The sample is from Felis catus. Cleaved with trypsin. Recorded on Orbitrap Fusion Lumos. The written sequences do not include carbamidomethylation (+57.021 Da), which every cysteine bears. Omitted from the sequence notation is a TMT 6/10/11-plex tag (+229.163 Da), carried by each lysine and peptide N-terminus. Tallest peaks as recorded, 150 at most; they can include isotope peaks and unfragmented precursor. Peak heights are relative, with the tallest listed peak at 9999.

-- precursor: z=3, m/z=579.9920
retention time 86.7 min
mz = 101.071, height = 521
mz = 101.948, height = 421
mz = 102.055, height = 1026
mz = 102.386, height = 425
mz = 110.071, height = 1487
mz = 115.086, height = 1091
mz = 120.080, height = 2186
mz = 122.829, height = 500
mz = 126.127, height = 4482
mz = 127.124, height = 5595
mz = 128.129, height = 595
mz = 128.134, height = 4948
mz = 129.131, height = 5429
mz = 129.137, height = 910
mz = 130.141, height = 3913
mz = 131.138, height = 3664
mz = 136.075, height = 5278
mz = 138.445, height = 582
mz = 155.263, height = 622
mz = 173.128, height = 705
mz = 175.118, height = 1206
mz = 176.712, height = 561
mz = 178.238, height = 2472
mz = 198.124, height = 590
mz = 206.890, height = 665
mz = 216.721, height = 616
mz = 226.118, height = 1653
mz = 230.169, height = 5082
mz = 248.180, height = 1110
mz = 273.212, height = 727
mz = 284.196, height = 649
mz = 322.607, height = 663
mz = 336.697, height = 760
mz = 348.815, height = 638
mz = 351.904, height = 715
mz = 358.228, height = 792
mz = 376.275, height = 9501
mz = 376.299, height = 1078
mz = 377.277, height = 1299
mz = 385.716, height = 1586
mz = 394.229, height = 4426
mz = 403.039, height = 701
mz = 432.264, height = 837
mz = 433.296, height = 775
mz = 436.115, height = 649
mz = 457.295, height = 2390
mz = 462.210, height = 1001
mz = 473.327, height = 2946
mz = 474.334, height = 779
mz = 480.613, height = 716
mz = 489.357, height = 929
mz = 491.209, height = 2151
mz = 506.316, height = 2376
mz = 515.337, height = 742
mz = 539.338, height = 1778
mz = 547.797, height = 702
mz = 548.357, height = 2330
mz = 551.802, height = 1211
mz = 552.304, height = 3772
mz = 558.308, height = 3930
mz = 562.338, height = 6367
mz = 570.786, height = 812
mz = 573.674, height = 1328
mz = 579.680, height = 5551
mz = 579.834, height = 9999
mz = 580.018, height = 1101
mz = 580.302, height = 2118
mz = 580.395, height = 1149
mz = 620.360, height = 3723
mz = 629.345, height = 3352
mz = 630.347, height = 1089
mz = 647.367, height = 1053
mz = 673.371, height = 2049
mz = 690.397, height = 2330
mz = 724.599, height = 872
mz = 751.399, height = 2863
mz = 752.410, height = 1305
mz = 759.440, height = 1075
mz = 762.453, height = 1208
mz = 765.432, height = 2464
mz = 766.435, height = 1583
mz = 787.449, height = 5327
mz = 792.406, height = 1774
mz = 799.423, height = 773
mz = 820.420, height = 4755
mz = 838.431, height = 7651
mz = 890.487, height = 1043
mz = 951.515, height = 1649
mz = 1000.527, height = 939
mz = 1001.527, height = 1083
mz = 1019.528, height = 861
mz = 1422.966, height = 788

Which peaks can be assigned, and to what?
- 376.275: y1
- 562.338: y3
- 690.397: y4
- 787.449: y5
- 394.229: y5 2+
- 358.228: b1
- 457.295: b2
- 620.360: b3
- 751.399: b4
- 838.431: b5
- 951.515: b6
- 673.371: y4-NH3
- 336.697: y4-H2O 2+
- 385.716: y5-NH3 2+
- 820.420: b5-H2O
- 198.124: internal PQ-CO
- 226.118: internal PQ
- 101.071: imm Q
- 102.055: imm E
- 136.075: imm Y
- 230.169: cleaved tag
- 126.127: reporter
- 127.124: reporter
- 128.129: reporter
- 128.134: reporter
- 129.131: reporter
- 129.137: reporter
- 130.141: reporter
- 131.138: reporter
- 377.277: y1 13C

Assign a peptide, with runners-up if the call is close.
QVYMSLPQGEK (confidence 0.99)

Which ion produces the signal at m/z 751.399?
The peak at m/z 751.399 comes from b4, that is, the first 4 residues (QVYM), charge 1+.